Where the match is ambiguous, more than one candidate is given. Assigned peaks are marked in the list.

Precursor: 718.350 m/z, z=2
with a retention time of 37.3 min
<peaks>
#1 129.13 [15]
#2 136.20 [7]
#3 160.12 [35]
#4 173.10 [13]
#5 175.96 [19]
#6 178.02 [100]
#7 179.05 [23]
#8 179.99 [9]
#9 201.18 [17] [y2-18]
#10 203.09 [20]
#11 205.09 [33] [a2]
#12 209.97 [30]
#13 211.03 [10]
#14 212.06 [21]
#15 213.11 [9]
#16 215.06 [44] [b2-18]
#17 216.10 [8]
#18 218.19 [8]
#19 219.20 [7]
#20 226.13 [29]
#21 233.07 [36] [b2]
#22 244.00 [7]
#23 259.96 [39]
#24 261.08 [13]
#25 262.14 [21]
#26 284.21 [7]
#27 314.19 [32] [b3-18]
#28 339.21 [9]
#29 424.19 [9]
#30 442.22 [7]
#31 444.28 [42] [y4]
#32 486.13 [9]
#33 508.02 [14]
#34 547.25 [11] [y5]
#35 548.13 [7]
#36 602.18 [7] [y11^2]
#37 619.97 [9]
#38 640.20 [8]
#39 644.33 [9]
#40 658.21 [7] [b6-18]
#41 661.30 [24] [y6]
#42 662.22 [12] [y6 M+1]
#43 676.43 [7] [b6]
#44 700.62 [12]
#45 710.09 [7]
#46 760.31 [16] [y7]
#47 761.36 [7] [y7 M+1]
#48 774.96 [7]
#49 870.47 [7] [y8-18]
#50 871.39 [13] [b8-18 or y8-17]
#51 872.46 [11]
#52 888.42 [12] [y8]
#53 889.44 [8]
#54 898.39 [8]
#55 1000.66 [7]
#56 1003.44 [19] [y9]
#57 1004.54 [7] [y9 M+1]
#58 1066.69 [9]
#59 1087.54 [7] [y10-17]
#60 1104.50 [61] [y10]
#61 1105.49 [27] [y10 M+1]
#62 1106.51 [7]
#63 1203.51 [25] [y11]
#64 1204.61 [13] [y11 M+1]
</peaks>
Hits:
1. MTVTDQVNCPKLS, 99%
Modifications: none; Matched intensity: 45%; Bonds covered: 8 of 12; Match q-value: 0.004; Protein's organism: Homo sapiens; Observed mass: 1434.685 Da; Order not fixed by the main ion series: M1-T2, P10-S13

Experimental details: Species: Homo sapiens. The sample: material: cerebrospinal fluid. The digest was prepared with trypsin. Peptides were fragmented with HCD and the spectra were recorded on Orbitrap Fusion Lumos. MS2 resolution: low (0.5 m/z tolerance).